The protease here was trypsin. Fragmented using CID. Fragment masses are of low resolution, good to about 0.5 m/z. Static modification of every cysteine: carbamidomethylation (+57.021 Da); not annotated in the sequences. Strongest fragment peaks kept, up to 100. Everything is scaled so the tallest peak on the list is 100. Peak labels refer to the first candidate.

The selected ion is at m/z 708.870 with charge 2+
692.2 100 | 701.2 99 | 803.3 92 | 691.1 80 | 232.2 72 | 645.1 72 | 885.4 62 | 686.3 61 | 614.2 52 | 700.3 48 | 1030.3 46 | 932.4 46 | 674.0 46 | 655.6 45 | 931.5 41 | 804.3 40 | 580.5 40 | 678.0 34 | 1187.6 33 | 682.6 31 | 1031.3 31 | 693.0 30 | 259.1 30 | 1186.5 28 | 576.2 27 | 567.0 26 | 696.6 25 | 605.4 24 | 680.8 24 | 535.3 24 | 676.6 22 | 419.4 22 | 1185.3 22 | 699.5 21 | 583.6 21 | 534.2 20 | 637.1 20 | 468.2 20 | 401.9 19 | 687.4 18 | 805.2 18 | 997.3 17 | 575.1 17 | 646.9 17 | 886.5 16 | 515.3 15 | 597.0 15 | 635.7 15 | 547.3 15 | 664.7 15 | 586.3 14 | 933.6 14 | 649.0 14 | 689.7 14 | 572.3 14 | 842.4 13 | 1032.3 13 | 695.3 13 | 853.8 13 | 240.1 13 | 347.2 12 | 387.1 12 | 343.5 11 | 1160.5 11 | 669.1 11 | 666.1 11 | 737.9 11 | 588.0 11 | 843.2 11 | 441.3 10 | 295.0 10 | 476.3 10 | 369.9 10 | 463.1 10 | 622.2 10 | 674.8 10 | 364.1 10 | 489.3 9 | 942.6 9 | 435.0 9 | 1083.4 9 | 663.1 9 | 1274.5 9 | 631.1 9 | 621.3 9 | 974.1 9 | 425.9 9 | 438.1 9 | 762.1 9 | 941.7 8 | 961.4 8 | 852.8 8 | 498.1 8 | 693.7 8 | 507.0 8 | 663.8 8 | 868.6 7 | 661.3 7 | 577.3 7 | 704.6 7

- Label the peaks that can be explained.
  y7 (803.3); y2 (232.2); y11++ (645.1); b5 (614.2); y9 (1030.3); y8 (931.5); y7 isotope (804.3); y10++ (580.5); y9 isotope (1031.3); b10 (1185.3); b4-H2O (468.2); y5 (575.1); a5 (586.3); b7 (842.4); b6-H2O (695.3); b2-H2O (240.1); y3 (347.2); b3 (387.1); y4 (476.3); b3-NH3 (369.9); y9-H2O++ (507.0)

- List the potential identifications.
  KEEVKVEVEDGR [high]

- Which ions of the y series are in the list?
  y2, y3, y4, y5, y7, y8, y9, y10 and y11.

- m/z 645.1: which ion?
  The annotation at m/z 645.1 is y11++, which stands for the last 11 residues (EEVKVEVEDGR), charge 2+.

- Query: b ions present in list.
  b3, b5, b7 and b10.